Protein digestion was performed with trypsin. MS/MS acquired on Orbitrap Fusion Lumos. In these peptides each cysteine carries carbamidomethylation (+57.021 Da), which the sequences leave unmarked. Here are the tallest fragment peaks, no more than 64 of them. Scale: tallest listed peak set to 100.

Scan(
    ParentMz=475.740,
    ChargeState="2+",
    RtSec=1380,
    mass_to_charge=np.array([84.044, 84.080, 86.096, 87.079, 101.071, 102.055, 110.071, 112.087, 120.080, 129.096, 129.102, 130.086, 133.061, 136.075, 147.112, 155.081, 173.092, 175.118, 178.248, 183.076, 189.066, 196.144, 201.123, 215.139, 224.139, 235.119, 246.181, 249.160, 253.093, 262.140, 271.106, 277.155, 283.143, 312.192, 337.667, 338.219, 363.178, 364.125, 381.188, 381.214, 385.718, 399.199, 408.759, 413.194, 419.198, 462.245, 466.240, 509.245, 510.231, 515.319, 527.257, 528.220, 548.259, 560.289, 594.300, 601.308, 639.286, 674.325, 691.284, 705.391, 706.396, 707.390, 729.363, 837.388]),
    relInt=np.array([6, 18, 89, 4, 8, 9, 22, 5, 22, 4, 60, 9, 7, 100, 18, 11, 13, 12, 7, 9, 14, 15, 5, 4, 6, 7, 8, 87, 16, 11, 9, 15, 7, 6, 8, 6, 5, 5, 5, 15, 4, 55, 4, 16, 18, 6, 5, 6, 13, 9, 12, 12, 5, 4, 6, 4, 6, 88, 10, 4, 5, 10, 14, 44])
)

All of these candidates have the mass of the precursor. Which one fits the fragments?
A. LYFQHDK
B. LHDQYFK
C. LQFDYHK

A; LYFQHDK.

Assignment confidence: 99%
Peaks accounted for: 136.08 Imm-Y | 86.10 Imm-L/I | 674.33 y5 | 249.16 a2 | 129.10 y1-H2O | 399.20 y3 | 837.39 y6 | 120.08 Imm-F | 110.07 Imm-H | 84.08 Imm-K-NH3 | 147.11 y1 | 419.20 y6(2+) | 253.09 HD internal | 413.19 FQH internal | 277.16 b2 | 510.23 y4-NH3 | 527.26 y4 | 528.22 FQHD internal | 262.14 y2 | 130.09 y1-NH3 | 337.67 y5(2+) | 101.07 Imm-Q | 509.25 y4-H2O | 84.04 Imm-Q-NH3 | 381.19 y3-H2O